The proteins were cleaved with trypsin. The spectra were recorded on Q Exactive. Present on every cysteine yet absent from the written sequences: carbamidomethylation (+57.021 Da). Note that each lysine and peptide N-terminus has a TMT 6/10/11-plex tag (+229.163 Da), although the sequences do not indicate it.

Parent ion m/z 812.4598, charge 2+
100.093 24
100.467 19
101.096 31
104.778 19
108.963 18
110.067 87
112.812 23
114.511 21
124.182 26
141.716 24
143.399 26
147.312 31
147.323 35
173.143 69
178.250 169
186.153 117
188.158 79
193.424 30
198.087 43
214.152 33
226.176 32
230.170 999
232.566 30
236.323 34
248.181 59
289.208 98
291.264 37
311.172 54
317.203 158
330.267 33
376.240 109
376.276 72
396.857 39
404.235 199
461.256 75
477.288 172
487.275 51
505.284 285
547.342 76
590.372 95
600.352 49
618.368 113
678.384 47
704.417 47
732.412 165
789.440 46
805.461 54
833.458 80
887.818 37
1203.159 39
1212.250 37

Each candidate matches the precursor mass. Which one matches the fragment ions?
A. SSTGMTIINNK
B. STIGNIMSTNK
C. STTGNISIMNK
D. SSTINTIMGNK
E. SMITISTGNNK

D: SSTINTIMGNK. The b and y ion matches total 4 for A, 2 for B, 2 for C, 9 for D and 2 for E.

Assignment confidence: 0.99
Peaks accounted for: 376.28 is y1; 547.34 is y3; 678.38 is y4; 317.20 is b1; 404.24 is b2; 505.28 is b3; 618.37 is b4; 732.41 is b5; 833.46 is b6; 487.28 is b3-H2O; 600.35 is b4-H2O; 289.21 is a1; 376.24 is a2; 477.29 is a3; 590.37 is a4; 704.42 is a5; 805.46 is a6; 230.17 is whole tag